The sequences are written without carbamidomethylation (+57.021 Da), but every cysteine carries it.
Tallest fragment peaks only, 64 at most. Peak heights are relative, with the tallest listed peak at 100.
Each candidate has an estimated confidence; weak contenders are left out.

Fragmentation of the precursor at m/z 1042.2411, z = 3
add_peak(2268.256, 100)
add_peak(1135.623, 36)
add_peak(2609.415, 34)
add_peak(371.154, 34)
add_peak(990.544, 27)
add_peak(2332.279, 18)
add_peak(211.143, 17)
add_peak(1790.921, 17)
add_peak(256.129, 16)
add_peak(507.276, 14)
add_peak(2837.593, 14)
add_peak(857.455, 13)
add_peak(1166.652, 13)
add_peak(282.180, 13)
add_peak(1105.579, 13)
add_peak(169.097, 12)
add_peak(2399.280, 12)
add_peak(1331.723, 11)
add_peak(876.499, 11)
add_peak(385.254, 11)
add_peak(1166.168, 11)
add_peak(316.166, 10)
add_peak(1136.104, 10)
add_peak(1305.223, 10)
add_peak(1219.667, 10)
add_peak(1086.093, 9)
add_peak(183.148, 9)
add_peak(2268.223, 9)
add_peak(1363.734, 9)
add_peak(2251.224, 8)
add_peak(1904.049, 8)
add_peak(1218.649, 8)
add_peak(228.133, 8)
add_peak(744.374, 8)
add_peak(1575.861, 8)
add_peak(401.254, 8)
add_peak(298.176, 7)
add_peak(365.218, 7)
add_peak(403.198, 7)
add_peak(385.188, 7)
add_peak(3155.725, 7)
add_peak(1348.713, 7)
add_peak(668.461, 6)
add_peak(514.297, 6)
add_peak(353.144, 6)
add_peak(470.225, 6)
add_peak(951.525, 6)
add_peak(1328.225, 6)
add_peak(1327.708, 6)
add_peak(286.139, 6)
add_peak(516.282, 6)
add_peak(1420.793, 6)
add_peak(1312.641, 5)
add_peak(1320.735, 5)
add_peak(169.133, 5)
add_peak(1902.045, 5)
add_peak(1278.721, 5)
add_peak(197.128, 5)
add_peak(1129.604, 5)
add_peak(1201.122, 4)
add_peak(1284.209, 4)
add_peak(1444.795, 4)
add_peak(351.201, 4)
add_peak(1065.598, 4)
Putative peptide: LPAFSPLMPPAVISQMLLLDNPHKEPLR
Match confidence: secure
Mods: none
Elemental formula: C144H234N36O37S2
Matched intensity: 52%
Bond coverage: 16 of 27
Annotated peaks: 169.097 internal PA; 183.148 a2; 211.143 b2; 282.180 b3; 298.176 internal SPL; 316.166 internal PAF; 365.218 internal PPAV; 385.254 y3; 403.198 internal PAFS; 514.297 y4; 516.282 b5; 857.455 b8; 876.499 y7; 990.544 y8; 1086.093 y19 2+; 1105.579 y9; 1218.649 y10; 1305.223 y23 2+; 1331.723 y11; 1348.713 y24 2+; 1575.861 y13; 1904.049 y16; 2251.224 y20-NH3; 2268.256 y20; 2399.280 y21; 2609.415 y23

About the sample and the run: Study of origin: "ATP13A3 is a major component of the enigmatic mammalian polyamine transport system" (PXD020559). Sample origin: Cricetulus griseus. Sample conditions: strain: CHO cells; material: cells; extract: membrane fraction. Proteins were digested with trypsin. The spectra were recorded on Q Exactive HF. Fragment peaks have been charge-reduced to 1+ wherever their charge could be determined.